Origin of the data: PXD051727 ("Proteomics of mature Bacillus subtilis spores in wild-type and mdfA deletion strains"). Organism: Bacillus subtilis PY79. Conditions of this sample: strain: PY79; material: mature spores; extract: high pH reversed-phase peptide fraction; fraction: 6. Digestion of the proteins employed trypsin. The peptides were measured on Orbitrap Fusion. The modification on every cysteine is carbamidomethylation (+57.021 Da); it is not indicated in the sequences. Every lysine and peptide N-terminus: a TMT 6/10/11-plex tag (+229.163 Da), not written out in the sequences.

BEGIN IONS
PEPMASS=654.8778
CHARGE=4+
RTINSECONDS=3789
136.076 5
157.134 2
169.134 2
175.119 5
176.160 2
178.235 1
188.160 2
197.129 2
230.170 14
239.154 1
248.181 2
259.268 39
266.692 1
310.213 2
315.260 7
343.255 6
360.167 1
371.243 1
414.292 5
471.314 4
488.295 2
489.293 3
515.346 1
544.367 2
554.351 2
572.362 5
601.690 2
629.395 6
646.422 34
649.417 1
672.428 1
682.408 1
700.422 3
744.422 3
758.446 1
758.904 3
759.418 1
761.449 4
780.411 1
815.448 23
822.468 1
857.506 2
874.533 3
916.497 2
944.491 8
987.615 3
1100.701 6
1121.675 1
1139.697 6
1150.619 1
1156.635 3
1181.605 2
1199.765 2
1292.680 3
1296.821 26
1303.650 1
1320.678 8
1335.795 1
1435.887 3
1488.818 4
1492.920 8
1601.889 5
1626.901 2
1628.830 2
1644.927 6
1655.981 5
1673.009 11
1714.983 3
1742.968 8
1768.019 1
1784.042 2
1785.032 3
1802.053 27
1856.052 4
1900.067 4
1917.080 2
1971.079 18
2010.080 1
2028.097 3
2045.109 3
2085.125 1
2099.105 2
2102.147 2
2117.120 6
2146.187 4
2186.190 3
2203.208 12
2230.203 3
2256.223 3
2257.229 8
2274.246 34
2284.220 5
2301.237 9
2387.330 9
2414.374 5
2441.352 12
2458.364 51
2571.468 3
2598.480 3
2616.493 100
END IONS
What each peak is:
  136.08 imm Y
  169.13 internal-PV-CO
  175.12 y1
  197.13 internal-PV
  230.17 whole tag
  266.69 y2(2+)
  310.21 internal-PVL
  315.26 a1
  343.26 b1
  414.29 b2
  471.31 b3
  544.37 a4
  554.35 b4-H2O
  572.36 b4
  629.40 y3-NH3
  646.42 y3
  672.43 a5
  682.41 b5-H2O
  700.42 b5
  744.42 y4-NH3
  758.90 b12(2+)
  761.45 y4
  815.45 b6
  857.51 y5-NH3
  874.53 y5
  916.50 a7
  944.49 b7
  987.62 y6
  1100.70 y7
  1199.77 y8
  1292.68 a10
  1296.82 y9
  1303.65 b10-NH3
  1320.68 b10
  1435.89 y10-NH3
  1492.92 y11-NH3
  1655.98 y12-NH3
  1673.01 y12
  1714.98 a14
  1742.97 b14
  1784.04 y13-H2O
  1785.03 y13-NH3
  1802.05 y13
  1856.05 b15
  1900.07 y14-NH3
  1917.08 y14
  1971.08 b16
  2028.10 y15-NH3
  2085.13 b17
  2146.19 y16
  2186.19 y17-NH3
  2203.21 y17
  2256.22 y18-H2O
  2257.23 y18-NH3
  2274.25 y18
  2616.49 p
Interpretation: LAGTQDEYGRPVLLLN[+0.9840]NKR [confident]
Mods: deamidation on N16
Calculated mass: 2615.4801 Da
Precursor error: +0.8 ppm
Cleavages seen: 16 of 18
From protein: Laccase (cotA, P07788)